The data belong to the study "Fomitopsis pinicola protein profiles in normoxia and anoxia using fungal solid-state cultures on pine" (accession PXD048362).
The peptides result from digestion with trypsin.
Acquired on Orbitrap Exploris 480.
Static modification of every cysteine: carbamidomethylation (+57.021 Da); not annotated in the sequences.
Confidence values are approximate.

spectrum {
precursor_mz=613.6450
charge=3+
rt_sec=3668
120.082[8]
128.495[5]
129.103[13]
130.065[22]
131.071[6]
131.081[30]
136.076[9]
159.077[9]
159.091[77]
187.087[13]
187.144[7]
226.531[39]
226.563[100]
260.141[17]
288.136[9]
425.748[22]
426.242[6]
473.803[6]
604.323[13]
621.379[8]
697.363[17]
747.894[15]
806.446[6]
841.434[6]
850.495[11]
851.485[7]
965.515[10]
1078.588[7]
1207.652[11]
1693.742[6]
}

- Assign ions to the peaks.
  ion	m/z
y7	850.495
y7++	425.748
y8 +D	965.515
y9 +L	1078.588
y10 +E	1207.652
y10++	604.323
y11++ +W	697.363
y12++ +T	747.894
b2 +SA	159.077
y1-H2O	129.103
a2	131.081
internal WT-CO	260.141
internal WT	288.136
imm(W)	159.091

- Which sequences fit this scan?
  SAWTWELDLRPAHEK - 0.99

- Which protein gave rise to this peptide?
  Short-chain dehydrogenase/reductase SDR (DAEQUDRAFT_730177, A0A165N3U2, Daedalea quercina), residues 245 to 259 (not unique: other genes encoding it, 2).

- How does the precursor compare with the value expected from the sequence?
  A theoretical m/z of 613.6443 puts the error at +1.1 ppm.